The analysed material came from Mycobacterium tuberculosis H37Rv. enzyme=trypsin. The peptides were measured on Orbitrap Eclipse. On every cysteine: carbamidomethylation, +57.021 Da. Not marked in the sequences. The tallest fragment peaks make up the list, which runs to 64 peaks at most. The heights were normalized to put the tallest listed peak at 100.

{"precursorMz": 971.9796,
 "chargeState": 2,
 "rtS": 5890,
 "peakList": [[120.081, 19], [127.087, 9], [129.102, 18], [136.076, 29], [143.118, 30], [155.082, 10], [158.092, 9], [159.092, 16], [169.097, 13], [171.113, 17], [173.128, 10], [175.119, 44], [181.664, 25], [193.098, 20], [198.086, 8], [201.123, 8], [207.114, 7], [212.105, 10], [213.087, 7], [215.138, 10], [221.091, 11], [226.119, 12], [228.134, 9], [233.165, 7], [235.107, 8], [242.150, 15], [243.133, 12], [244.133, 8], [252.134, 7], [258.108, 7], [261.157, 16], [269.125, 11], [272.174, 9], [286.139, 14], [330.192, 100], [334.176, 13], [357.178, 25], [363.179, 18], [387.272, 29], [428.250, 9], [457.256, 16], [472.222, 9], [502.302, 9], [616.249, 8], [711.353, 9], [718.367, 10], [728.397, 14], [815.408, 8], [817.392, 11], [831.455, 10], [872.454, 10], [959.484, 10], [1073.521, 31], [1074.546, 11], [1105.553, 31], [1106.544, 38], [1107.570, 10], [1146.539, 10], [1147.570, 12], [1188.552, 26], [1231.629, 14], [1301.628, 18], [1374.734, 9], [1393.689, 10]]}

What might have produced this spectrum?
1. AVADVWLDNSGSPEDLVR [near certain]

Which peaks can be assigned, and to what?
{"a2": 143.118, "y1-17": 158.092, "W immonium": 159.092, "b2": 171.113, "y1": 175.119, "b3": 242.150, "internal VAD": 286.139, "b4": 357.178, "y3": 387.272, "internal ADVW": 472.222, "y4": 502.302, "y6": 728.397, "y8": 872.454, "y9": 959.484, "y10": 1073.521, "y11": 1188.552, "y12": 1301.628}

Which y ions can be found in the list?
y1, y3, y4, y6, y8, y9, y10, y11 and y12.

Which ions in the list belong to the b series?
b2, b3 and b4.

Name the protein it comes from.
Dephospho-CoA kinase (coaE, P9WPA3), residues 167 to 184.

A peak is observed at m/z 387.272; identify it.
Peak m/z 387.272 -> y3: the last 3 residues (LVR), charge 1+.